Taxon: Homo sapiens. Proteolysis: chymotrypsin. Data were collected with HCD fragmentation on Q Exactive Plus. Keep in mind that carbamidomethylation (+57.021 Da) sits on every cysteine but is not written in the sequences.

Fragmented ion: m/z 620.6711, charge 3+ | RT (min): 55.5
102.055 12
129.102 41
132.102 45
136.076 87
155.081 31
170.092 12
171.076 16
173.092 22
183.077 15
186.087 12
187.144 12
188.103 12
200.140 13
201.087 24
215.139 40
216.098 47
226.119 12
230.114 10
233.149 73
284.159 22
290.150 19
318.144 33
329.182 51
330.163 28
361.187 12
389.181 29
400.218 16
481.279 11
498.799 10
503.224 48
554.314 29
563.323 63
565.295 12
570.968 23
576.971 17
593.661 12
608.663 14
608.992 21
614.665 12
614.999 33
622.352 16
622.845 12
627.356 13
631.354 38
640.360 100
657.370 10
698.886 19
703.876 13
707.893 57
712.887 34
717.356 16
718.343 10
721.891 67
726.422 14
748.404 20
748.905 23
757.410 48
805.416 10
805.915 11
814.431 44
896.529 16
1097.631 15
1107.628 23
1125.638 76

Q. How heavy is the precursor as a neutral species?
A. M = (m/z − 1.00728) × 3 = 1858.991 Da.

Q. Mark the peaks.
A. y1 = 132.102 | y2 = 233.149 | b2 = 201.087 | b4 = 400.218 | b8 = 896.529 | b10 = 1125.638 | b10^2 = 563.323 | b12^2 = 640.360 | b13^2 = 721.891 | b14^2 = 757.410 | b15^2 = 814.431 | y2-H2O = 215.139 | y3-H2O = 329.182 | y3-NH3 = 330.163 | y7-H2O = 717.356 | y7-NH3 = 718.343 | b2-H2O = 183.077 | b5-H2O = 481.279 | b10-H2O = 1107.628 | b10-H2O^2 = 554.314 | b12-H2O^2 = 631.354 | b13-H2O^2 = 712.887 | b14-H2O^2 = 748.404 | b15-NH3^2 = 805.915 | a1 = 102.055 | a2 = 173.092 | p-H2O^3 = 614.665 | p-NH3^3 = 614.999 | int PG = 155.081 | int AN = 186.087 | int NT-CO = 188.103 | int AK = 200.140 | int NT = 216.098 | int QP = 226.119 | int QT = 230.114 | int PGY = 318.144 | int PGYA = 389.181 | int PGYAN = 503.224 | Imm-Y = 136.076 | b14-H2O^2+i = 748.905

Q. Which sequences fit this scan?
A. EAAKVRIQTQPGYANTL, 99%

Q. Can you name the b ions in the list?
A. b2, b4, b8, b10, b12, b13, b14 and b15.

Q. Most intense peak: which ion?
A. m/z 640.360 is labelled b12^2, which refers to the first 12 residues (EAAKVRIQTQPG), charge 2+.

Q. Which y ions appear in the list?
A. y1 and y2.